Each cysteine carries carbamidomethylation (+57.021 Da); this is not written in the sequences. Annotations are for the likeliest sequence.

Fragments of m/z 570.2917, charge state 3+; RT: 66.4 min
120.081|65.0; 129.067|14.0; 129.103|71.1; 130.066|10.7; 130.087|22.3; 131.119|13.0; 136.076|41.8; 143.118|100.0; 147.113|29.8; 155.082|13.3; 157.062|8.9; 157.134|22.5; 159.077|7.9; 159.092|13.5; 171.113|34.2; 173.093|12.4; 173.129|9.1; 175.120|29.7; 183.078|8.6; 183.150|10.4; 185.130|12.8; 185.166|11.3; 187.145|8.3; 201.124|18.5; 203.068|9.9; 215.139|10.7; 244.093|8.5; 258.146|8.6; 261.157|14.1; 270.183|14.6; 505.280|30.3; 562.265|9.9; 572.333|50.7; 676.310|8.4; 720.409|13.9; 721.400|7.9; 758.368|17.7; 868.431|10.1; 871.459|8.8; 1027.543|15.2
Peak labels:
ion	m/z
y1	147.113
y2	261.157
y4	505.280
y6	720.409
b2	171.113
y1-18	129.103
y1-17	130.087
a2	143.118
int GAD	244.093
immonium F	120.081
Candidates, best first:
  GIEAGADDFISKPFNK [very likely]
Formula: C77H117N19O25
Mass error: +3.8 ppm
Bonds covered: 5 of 15
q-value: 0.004

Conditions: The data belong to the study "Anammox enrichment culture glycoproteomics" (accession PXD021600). The study's record names Candidatus Kuenenia stuttgartensis and Candidatus Brocadia sapporoensis. Sample conditions: material: enrichment culture biomass. Digested with trypsin. Instrument used: Q Exactive. Fragmentation used: HCD.